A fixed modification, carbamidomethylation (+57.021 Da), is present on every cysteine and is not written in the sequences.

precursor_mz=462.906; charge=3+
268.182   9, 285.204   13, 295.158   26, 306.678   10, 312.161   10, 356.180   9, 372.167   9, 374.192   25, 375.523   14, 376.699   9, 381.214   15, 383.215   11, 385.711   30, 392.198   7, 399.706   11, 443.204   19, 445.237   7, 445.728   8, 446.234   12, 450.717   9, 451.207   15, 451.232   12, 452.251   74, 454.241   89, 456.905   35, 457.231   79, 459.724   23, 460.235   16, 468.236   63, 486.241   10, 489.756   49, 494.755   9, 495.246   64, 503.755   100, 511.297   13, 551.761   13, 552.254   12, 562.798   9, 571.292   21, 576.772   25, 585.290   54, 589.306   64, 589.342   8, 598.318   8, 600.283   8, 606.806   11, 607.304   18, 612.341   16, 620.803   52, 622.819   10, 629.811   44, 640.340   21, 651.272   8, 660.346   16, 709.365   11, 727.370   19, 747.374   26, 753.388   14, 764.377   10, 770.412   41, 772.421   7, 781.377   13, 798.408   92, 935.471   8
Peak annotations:
381.214: y(3)
452.251: y(4)
589.306: y(5)
295.158: y(5)++
660.346: y(6)
747.374: y(7)
374.192: y(7)++
551.761: y(10)++
629.811: y(11)++
285.204: b(2)
511.297: b(4)
640.340: b(5)
727.370: b(6)
798.408: b(7)
399.706: b(7)++
935.471: b(8)
468.236: b(8)++
503.755: b(9)++
585.290: b(10)++
620.803: b(11)++
312.161: b(5)-NH3++
709.365: b(6)-H2O
781.377: b(7)-NH3
459.724: b(8)-NH3++
494.755: b(9)-H2O++
495.246: b(9)-NH3++
576.772: b(10)-NH3++
612.341: a(5)
770.412: a(7)
456.905: precursor-H2O+++
457.231: precursor-NH3+++
372.167: internal-HAY
443.204: internal-AHAY
651.272: internal-PEESAH
Candidate: KRPEESAHAYAK
Est. probability: 99%
PTMs: none | Calculated mass: 1385.7052 Da | Backbone bonds with an ion: 10 of 11 | Order not fixed by the main ion series: P3-E4

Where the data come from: Sample: Flavobacterium sp. F52. Sample details: strain: DSM2064 (UW101); material: whole cells; medium: minimal A medium with glucose. The proteins were cleaved with trypsin. Instrument = Orbitrap Fusion.